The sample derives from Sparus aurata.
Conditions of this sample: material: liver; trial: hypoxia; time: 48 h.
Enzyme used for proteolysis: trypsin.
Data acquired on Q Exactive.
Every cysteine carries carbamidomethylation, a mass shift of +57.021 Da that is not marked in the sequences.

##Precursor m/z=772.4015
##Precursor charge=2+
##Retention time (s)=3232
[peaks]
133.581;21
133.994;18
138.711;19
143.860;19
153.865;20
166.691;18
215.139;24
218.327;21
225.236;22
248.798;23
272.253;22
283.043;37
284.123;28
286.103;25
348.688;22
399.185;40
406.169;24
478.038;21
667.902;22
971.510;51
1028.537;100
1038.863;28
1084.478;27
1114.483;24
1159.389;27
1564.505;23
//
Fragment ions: 971.510 y9; 1028.537 y10 +G; 215.139 b2 +IT; 399.185 b4-H2O
Peptide call: ITDSVGPTETSIAPR (confidence 0.60)
Measured neutral mass: 1542.788 Da